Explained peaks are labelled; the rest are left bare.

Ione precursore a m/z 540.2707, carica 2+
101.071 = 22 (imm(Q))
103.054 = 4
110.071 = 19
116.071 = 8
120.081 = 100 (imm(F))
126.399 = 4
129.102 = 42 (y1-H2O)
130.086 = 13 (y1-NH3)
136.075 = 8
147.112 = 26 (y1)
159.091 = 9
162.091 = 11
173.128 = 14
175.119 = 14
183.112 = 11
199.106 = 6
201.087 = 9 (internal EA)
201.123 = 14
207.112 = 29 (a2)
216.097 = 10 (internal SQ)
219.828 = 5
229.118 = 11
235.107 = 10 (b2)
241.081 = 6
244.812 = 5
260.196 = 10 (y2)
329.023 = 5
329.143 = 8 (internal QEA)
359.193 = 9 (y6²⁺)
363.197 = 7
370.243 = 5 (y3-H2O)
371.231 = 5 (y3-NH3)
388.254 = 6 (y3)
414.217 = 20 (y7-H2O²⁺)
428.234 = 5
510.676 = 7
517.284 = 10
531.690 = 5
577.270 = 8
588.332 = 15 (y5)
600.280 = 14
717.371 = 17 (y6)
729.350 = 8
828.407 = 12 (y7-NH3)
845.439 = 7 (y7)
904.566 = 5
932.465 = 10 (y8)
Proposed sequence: FSQEAEQLK
Certainty: secure
Close rivals: none
PTMs: none
Chemical formula: C47H74N12O17
Theoretical neutral mass: 1078.5295 Da
Error: -2.4 ppm
Matched intensity: 64%
Bonds covered: 7 of 8
Protein match: Apolipoprotein A-IV (APOA4, B5XCQ3)
Precursor neutral mass: 1078.527 Da

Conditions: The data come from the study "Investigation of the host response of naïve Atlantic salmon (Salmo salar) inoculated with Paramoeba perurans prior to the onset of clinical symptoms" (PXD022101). The biological material was derived from Salmo salar. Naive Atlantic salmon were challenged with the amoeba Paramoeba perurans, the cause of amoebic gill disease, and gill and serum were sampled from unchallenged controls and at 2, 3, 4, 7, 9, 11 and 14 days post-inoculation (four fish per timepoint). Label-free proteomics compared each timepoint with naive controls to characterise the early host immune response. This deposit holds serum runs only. The sample: material: blood serum. The digest was prepared with trypsin. Instrument: Q Exactive, HCD.